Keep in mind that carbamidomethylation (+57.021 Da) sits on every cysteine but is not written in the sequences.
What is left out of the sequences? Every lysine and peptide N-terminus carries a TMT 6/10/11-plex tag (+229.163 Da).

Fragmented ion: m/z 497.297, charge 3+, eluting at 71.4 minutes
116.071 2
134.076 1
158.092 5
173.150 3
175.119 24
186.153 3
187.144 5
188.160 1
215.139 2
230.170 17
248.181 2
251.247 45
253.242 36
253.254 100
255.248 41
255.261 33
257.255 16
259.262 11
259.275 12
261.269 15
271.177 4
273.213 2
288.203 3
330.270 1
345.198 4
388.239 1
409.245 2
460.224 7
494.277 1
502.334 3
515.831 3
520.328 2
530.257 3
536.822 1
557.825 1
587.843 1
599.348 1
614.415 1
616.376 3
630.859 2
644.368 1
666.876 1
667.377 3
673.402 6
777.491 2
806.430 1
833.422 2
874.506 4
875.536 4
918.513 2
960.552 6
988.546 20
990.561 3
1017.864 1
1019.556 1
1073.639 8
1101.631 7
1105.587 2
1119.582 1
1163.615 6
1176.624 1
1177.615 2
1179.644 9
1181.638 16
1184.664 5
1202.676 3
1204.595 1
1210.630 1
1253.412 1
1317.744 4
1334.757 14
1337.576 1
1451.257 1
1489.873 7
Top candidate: DDKGNLTIR (99%)
Modified residues: only the fixed ones
Chemical formula: C58[13C]8H114N16[15N]2O20
Theoretical neutral mass: 1488.8666 Da
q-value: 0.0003
Protein: SHSP domain-containing protein (MGAL_10B077590, A0A8B6E2A5)
Protein's organism: Mytilus galloprovincialis
Peak identities: 175.119: y1; 288.203: y2; 502.334: y4; 616.376: y5; 673.402: y6; 515.831: y7^2+; 345.198: b1; 460.224: b2; 409.245: b3^2+; 874.506: b4; 988.546: b5; 1101.631: b6; 1202.676: b7; 158.092: y1-NH3; 271.177: y2-NH3; 599.348: y5-NH3; 1184.664: b7-H2O; 960.552: a5; 1073.639: a6; 1489.873: prec; 230.170: cleaved tag

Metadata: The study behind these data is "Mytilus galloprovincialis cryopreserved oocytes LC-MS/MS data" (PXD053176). Species of origin: Mytilus galloprovincialis. Conditions of this sample: material: oocytes; multiplexed conditions: seawater control, DMSO 1.5 M, ethylene glycol 1.5 M, each cryoprotectant with flash freezing or monitored slow freezing; fraction: 4. Proteolysis: trypsin. The instrument used was LTQ Orbitrap Elite.